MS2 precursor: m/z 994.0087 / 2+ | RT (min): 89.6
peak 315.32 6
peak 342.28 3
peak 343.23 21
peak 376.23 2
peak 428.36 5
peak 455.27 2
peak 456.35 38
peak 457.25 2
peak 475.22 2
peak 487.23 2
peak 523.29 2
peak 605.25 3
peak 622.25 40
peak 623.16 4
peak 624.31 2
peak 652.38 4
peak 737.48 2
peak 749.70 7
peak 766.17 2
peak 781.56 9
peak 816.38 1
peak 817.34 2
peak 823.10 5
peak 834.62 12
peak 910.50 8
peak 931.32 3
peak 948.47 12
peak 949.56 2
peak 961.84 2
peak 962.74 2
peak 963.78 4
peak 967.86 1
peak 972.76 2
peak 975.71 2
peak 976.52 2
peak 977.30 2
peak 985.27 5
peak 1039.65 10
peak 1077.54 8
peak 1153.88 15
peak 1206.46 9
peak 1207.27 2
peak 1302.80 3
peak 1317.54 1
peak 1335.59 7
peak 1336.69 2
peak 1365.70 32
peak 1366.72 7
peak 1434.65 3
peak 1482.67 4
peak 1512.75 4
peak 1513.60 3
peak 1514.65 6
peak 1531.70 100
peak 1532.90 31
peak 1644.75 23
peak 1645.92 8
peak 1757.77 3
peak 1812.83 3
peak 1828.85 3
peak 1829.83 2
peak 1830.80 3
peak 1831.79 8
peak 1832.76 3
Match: (+229.16)-IIPVEEENPDFWNR, probability 99%
Molecular formula: C88[13C]4H136N21[15N]O27
Precursor error: -1.1 ppm
Share of listed intensity explained: 82%
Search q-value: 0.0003
Measured neutral mass: 1986.003 Da
Cleavage: one end was not made by the enzyme
Peak annotations:
peak 315.32 6 [a1]
peak 342.28 3 [n/a]
peak 343.23 21 [b1]
peak 376.23 2 [n/a]
peak 428.36 5 [a2]
peak 455.27 2 [n/a]
peak 456.35 38 [b2]
peak 457.25 2 [n/a]
peak 475.22 2 [y3]
peak 487.23 2 [n/a]
peak 523.29 2 [n/a]
peak 605.25 3 [y4-NH3]
peak 622.25 40 [y4]
peak 623.16 4 [y4 iso1]
peak 624.31 2 [n/a]
peak 652.38 4 [b4]
peak 737.48 2 [y5]
peak 749.70 7 [n/a]
peak 766.17 2 [n/a]
peak 781.56 9 [b5]
peak 816.38 1 [y6-H2O]
peak 817.34 2 [y6-NH3]
peak 823.10 5 [y13(2+)]
peak 834.62 12 [y6]
peak 910.50 8 [b6]
peak 931.32 3 [n/a]
peak 948.47 12 [y7]
peak 949.56 2 [y7 iso1]
peak 961.84 2 [n/a]
peak 962.74 2 [n/a]
peak 963.78 4 [n/a]
peak 967.86 1 [n/a]
peak 972.76 2 [n/a]
peak 975.71 2 [n/a]
peak 976.52 2 [n/a]
peak 977.30 2 [n/a]
peak 985.27 5 [n/a]
peak 1039.65 10 [b7]
peak 1077.54 8 [y8]
peak 1153.88 15 [n/a]
peak 1206.46 9 [y9]
peak 1207.27 2 [y9 iso1]
peak 1302.80 3 [n/a]
peak 1317.54 1 [y10-H2O]
peak 1335.59 7 [y10]
peak 1336.69 2 [y10 iso1]
peak 1365.70 32 [b10]
peak 1366.72 7 [b10 iso1]
peak 1434.65 3 [y11]
peak 1482.67 4 [n/a]
peak 1512.75 4 [b11]
peak 1513.60 3 [n/a]
peak 1514.65 6 [y12-NH3]
peak 1531.70 100 [y12]
peak 1532.90 31 [y12 iso1]
peak 1644.75 23 [y13]
peak 1645.92 8 [y13 iso1]
peak 1757.77 3 [n/a]
peak 1812.83 3 [b13]
peak 1828.85 3 [n/a]
peak 1829.83 2 [n/a]
peak 1830.80 3 [n/a]
peak 1831.79 8 [n/a]
peak 1832.76 3 [n/a]

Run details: This sample is of Homo sapiens origin. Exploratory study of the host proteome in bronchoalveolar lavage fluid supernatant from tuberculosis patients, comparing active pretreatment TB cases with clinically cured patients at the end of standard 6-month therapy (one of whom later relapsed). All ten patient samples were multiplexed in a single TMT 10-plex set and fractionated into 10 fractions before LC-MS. Recorded for this sample: material: bronchoalveolar lavage fluid supernatant; mixed groups: active TB pretreatment and end of treatment in one TMT set; extract: albumin and IgG depleted, C18 StageTip fractionated peptides; fraction: fraction 3. Protease: trypsin. Instrument: Orbitrap Fusion Lumos; fragmentation: CID. Fragment masses are of low resolution, good to about 0.5 m/z.